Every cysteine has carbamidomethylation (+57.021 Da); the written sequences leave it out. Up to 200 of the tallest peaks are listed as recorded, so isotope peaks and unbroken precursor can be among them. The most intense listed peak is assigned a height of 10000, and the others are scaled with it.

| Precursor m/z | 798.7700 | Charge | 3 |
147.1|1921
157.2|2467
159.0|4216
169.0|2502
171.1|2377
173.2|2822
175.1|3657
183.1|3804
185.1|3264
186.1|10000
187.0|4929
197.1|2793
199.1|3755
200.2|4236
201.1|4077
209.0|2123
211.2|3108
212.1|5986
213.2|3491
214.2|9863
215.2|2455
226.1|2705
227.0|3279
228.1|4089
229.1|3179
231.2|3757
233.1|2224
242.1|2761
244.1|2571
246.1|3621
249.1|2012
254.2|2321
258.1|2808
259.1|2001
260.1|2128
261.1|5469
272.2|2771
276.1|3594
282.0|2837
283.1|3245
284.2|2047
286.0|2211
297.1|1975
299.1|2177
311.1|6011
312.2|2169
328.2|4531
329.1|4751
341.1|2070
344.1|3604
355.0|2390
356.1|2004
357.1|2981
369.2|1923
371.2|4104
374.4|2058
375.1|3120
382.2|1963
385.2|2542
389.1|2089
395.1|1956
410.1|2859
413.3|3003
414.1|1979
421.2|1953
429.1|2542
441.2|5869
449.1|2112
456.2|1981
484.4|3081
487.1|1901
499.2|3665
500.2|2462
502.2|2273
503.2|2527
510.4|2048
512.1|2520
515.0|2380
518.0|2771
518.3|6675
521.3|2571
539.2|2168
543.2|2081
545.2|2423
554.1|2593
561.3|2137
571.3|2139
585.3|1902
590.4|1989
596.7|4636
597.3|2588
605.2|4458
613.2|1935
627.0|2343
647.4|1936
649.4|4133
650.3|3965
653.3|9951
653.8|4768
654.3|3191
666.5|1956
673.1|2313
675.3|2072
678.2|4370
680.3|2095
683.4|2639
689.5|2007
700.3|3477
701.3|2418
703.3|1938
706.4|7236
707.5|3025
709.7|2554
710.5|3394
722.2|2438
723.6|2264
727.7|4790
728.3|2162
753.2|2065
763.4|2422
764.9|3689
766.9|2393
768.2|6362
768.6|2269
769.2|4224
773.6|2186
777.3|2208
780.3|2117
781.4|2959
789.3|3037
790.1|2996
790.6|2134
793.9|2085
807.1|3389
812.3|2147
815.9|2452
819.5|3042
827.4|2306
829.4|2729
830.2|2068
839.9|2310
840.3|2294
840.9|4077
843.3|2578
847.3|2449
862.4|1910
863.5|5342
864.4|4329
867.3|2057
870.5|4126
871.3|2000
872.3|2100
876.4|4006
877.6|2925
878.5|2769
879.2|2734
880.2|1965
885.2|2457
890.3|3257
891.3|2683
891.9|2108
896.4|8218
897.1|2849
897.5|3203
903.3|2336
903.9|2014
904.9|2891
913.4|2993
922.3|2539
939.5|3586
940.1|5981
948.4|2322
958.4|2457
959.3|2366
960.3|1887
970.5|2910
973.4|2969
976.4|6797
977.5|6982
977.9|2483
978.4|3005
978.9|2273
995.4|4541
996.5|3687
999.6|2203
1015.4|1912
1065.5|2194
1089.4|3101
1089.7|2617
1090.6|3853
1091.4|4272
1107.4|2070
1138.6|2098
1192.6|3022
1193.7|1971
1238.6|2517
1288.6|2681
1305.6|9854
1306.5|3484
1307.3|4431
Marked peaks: 147.1: y1; 518.3: y4; 605.2: y5; 768.2: y6; 896.4: y7; 995.4: y8; 1305.6: y11; 653.3: y11²⁺; 839.9: y14²⁺; 903.9: y15²⁺; 977.5: y16²⁺; 441.2: b4; 700.3: b12²⁺; 939.5: b16²⁺; 186.1: a2; 1306.5: y11 isotope
Proposed peptide: NVNIFKFIIPNVVKYSPNCK
How sure: very high, 99%
Molecular formula: C112H176N28O28S
Error: -2.0 ppm
Intensity explained: 14%
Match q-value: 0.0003
Taxon: Homo sapiens
Order not shown by the fragments: N1-I4, F7-I9, P10-V12, P17-C19

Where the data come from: Source organism: Homo sapiens. Experimental condition: material: cervical cytology cells (ThinPrep liquid-based sample); method: Orbitrap Fusion Lumos, DDA. For digestion, trypsin was used. Fragment m/z values are accurate only to about 0.5.